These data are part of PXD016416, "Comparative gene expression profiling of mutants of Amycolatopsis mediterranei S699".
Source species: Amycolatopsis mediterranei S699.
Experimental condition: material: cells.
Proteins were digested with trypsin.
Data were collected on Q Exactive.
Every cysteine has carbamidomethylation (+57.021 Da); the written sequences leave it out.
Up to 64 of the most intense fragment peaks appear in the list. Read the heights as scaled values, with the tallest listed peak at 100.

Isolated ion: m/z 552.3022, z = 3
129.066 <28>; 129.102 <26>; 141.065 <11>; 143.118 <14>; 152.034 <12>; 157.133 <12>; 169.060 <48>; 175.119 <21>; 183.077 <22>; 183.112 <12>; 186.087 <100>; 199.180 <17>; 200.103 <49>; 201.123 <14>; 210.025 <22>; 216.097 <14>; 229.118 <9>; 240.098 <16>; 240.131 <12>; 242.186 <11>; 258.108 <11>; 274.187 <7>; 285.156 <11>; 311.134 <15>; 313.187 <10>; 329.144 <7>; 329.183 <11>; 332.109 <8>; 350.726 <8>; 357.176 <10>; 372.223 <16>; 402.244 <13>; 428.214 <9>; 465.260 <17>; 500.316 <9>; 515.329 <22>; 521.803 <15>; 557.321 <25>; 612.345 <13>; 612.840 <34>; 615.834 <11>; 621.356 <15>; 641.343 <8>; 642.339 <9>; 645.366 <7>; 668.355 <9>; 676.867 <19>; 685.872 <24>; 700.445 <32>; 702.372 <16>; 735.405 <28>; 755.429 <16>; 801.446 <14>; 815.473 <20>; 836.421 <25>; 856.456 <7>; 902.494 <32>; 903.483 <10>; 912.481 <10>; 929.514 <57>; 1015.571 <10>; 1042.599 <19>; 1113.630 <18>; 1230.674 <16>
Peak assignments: y1 at 175.119 | y2 at 274.187 | y3 at 402.244 | y4 at 515.329 | y6 at 700.445 | y6²⁺ at 350.726 | y7 at 815.473 | y8 at 929.514 | y8²⁺ at 465.260 | y9 at 1042.599 | y9²⁺ at 521.803 | y10 at 1113.630 | y10²⁺ at 557.321 | y11²⁺ at 621.356 | y12²⁺ at 685.872 | y13²⁺ at 735.405 | b2 at 186.087 | b3 at 285.156 | y8-NH3 at 912.481 | y11-H2O²⁺ at 612.345 | y11-NH3²⁺ at 612.840 | y12-H2O²⁺ at 676.867 | b2-NH3 at 169.060 | int(VE-CO) at 201.123 | int(VE) at 229.118 | int(EQ-H2O) at 240.098 | int(KL) at 242.186 | int(EQ) at 258.108 | int(EQA-H2O) at 311.134 | int(EQA) at 329.144 | int(QVE) at 357.176 | int(VEQA) at 428.214
Interpretation: GQVEQAINDGKLQVR
Assignment confidence: secure
Backbone bonds with an ion: 12 of 14; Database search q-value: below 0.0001; Organism: Amycolatopsis mediterranei; Neutral mass: 1653.885 Da; Order not shown by the fragments: G1-Q2, G10-K11
Probably mixed in: AQIISGAITVSDKPQK (3+), giving b2 at 200.103 | b3 at 313.187 | y3 at 372.223 | y4 at 500.316 | y6 at 702.372 | y7 at 801.446 | y8 at 902.494 | y9 at 1015.571 | y12 at 1230.674